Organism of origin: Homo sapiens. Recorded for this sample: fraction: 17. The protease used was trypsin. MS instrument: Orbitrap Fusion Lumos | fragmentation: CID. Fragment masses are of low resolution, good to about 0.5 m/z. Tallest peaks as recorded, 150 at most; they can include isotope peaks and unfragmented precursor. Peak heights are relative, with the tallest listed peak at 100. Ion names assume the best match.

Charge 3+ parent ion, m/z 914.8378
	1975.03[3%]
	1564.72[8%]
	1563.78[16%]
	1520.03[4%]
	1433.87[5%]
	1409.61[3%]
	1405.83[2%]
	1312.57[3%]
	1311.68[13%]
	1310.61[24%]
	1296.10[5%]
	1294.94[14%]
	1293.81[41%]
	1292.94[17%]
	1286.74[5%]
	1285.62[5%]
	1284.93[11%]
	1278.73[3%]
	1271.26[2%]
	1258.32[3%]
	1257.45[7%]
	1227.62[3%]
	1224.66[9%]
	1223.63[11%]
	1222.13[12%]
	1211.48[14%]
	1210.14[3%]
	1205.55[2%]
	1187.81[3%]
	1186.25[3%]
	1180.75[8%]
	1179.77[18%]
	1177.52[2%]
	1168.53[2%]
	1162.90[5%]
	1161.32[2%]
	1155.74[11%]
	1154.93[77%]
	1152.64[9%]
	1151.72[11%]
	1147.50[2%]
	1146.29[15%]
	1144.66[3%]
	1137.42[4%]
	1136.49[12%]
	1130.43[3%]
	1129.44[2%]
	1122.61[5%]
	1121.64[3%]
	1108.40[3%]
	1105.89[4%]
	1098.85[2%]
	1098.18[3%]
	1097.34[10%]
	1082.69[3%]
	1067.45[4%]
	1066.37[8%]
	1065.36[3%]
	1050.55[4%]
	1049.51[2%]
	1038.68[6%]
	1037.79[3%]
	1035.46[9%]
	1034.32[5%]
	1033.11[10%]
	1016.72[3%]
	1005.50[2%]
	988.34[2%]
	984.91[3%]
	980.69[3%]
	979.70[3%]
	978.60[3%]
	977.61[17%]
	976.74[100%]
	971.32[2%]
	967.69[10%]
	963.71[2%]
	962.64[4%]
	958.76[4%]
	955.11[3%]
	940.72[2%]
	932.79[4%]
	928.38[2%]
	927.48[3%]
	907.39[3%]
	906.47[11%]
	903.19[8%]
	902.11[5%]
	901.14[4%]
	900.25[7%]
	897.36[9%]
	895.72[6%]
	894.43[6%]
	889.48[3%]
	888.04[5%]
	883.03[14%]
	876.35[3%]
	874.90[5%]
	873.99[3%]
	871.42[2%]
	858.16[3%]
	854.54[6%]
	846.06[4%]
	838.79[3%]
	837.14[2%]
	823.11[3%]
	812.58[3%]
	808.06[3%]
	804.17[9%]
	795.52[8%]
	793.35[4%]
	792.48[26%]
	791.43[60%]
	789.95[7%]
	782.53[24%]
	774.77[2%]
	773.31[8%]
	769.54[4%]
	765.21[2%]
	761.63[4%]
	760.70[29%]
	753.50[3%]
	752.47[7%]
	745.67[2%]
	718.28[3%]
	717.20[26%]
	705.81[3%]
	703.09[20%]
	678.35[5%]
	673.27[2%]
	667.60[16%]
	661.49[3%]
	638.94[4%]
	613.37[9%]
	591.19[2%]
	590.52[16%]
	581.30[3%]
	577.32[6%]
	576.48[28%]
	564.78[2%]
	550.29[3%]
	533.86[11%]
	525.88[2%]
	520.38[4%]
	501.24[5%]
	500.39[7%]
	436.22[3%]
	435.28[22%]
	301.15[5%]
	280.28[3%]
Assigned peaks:
m/z 301.15: b1
m/z 435.28: y3
m/z 436.22: y3 isotope
m/z 500.39: b3
m/z 533.86: b8 2+
m/z 550.29: y4
m/z 590.52: b9 2+
m/z 613.37: b4
m/z 667.60: b11 2+
m/z 678.35: y5
m/z 717.20: b12 2+
m/z 752.47: b5-NH3
m/z 753.50: b5-NH3 isotope
m/z 760.70: b13 2+
m/z 769.54: b5
m/z 782.53: y14 2+
m/z 791.43: y6
m/z 792.48: y6 isotope
m/z 804.17: b14 2+
m/z 854.54: b15 2+
m/z 889.48: y7-NH3
m/z 906.47: y7
m/z 907.39: y7 isotope
m/z 962.64: b7-NH3
m/z 963.71: b7-NH3 isotope
m/z 967.69: b17-H2O 2+
m/z 976.74: b17 2+
m/z 1033.11: b18 2+
m/z 1035.46: y8
m/z 1097.34: b19 2+
m/z 1136.49: y9
m/z 1137.42: y9 isotope
m/z 1151.72: a9
m/z 1154.93: b20 2+
m/z 1179.77: b9
m/z 1180.75: b9 isotope
m/z 1186.25: y21 2+
m/z 1205.55: y10-H2O
m/z 1211.48: b21 2+
m/z 1222.13: y22 2+
m/z 1223.63: y10
m/z 1224.66: y10 isotope
m/z 1284.93: b22 2+
m/z 1310.61: y11
m/z 1311.68: y11 isotope
m/z 1409.61: y12
m/z 1520.03: b13
m/z 1563.78: y14
m/z 1564.72: y14 isotope
Top hit: (+229.16)-AAQLRPISLPGVSSTEDLQDLFR, probability 99%
Modified residues: a TMT 6/10/11-plex tag on the N-terminus; Elemental formula: C118[13C]4H201N32[15N]O38; Calculated mass: 2741.4915 Da; Precursor error: +0.0 ppm; Backbone bonds with an ion: 19 of 22; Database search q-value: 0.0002; Source protein: EF-hand calcium-binding domain-containing protein 14 (EFCAB14, O75071); Location: 422-444; Measured neutral mass: 2741.492 Da